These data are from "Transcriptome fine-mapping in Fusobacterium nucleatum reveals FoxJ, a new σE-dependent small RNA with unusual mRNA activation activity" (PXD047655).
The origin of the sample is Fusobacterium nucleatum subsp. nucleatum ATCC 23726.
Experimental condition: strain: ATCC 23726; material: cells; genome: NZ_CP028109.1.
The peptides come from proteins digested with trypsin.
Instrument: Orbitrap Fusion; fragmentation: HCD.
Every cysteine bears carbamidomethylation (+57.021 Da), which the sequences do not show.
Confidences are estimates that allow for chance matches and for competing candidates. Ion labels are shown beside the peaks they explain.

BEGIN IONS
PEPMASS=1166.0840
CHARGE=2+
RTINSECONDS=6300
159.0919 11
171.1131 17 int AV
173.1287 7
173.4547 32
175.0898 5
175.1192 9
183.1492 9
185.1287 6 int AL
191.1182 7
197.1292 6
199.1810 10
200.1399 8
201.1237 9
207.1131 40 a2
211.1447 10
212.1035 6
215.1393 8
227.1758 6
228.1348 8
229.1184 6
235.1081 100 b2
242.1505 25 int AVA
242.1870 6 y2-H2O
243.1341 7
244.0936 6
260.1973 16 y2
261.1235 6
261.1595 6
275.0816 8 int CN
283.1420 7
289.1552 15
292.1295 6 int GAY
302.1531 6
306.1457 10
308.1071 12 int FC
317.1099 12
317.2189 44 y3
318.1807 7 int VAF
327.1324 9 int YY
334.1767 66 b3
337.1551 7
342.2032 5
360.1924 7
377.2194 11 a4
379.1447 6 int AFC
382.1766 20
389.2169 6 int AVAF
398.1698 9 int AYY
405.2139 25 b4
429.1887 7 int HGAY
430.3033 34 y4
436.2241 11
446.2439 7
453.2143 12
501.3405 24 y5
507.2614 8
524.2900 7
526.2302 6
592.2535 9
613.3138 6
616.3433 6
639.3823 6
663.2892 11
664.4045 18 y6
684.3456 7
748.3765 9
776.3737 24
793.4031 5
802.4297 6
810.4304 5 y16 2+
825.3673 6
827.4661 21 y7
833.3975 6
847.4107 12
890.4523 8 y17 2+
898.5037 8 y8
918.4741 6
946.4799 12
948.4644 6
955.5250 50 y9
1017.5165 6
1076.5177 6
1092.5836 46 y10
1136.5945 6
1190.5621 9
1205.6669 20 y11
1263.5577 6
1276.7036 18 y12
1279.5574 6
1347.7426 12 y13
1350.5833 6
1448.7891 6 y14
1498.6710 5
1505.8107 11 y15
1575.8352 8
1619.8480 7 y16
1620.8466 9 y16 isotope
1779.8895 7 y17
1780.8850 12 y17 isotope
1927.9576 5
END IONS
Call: YAVAFCNGTAALHGAYYALGLK
How sure: almost certain, 99%
PTMs: only the fixed ones
Chemical formula: C108H159N27O29S
Monoisotopic mass: 2330.1518 Da
Error: +0.7 ppm
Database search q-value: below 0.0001
Source protein: UDP-4-keto-6-deoxy-N-acetylglucosamine 4-aminotransferase (pseC, D5RFF7)
Protein positions: 49-70
Species: Fusobacterium nucleatum
Neutral mass: 2330.153 Da
Residues the ladder does not order: Y1-A2, L21-K22